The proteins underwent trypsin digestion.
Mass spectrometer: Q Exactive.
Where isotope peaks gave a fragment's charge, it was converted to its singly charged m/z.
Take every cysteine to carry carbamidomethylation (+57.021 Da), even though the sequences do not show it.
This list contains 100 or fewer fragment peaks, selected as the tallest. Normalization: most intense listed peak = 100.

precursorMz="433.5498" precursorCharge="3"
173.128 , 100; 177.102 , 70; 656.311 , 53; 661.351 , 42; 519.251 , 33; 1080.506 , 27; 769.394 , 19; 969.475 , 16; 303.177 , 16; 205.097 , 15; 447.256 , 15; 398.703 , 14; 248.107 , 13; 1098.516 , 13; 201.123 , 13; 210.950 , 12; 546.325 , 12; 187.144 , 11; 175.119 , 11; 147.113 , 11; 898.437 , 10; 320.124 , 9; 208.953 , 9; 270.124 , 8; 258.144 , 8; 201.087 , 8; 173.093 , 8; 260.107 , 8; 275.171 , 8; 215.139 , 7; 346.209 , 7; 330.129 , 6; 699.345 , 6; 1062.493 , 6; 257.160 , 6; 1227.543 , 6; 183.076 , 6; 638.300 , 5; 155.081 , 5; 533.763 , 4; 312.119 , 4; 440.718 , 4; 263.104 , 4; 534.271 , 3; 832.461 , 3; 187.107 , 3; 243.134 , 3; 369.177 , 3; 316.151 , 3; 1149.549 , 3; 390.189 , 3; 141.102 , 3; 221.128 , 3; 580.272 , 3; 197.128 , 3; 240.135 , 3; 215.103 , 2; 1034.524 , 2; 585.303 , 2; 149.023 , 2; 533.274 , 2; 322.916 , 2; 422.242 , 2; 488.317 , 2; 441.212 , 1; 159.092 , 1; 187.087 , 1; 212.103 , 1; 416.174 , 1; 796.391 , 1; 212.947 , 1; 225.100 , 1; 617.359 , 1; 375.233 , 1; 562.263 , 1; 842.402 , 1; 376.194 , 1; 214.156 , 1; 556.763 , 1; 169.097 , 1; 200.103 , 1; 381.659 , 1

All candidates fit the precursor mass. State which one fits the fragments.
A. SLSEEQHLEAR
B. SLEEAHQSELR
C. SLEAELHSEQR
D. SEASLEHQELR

C, peptide SLEAELHSEQR. How many b and y ions match? 3 for A, 5 for B, 9 for C and 1 for D.

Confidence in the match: 99%
Identified fragments: 173.13 -> a(2) | 656.31 -> y(5) | 519.25 -> y(4) | 1080.51 -> y(9)-H2O | 769.39 -> y(6) | 969.48 -> y(8) | 303.18 -> y(2) | 1098.52 -> y(9) | 201.12 -> b(2) | 175.12 -> y(1) | 898.44 -> y(7) | 201.09 -> EA internal | 173.09 -> EA-CO internal | 215.14 -> LE-CO internal | 330.13 -> EAE internal | 183.08 -> EA-H2O internal | 638.30 -> y(5)-H2O | 312.12 -> EAE-H2O internal | 440.72 -> y(7)-H2O(2+) | 243.13 -> LE internal | 441.21 -> y(7)-NH3(2+) | 225.10 -> HS internal | 376.19 -> y(6)-H2O(2+)